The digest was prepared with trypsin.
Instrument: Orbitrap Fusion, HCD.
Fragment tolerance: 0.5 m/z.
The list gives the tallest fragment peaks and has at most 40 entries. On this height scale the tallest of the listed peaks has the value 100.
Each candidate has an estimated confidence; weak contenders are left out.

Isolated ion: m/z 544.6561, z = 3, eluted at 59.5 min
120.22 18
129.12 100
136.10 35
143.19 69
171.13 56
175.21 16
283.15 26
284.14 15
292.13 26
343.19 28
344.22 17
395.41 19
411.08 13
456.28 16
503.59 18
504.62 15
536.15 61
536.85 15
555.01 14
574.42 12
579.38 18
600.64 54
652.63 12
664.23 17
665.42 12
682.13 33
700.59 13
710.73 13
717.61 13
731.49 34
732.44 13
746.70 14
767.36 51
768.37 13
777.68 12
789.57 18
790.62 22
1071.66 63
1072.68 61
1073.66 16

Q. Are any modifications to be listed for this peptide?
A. None to report.

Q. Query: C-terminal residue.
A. K, that is, lysine.

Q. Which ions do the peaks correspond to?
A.
mz,ion
120.22,imm(F)
129.12,y1-H2O
136.10,imm(Y)
143.19,a2
171.13,b2
395.41,y7^2+
536.15,y10^2+
579.38,y5
600.64,y11^2+
682.13,y12^2+
731.49,y13^2+
767.36,y14^2+
789.57,y7
1071.66,y10

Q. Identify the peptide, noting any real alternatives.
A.
* VAVYKPGQPLFTLAK: high, 99%

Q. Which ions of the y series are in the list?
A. y5, y7, y10, y11, y12, y13 and y14.

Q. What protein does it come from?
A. Serine/threonine protein kinase (KEC54_10525, A0AAX3WKK9), residues 119 to 133; number of other genes with the same peptide: 2.

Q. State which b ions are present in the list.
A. b2.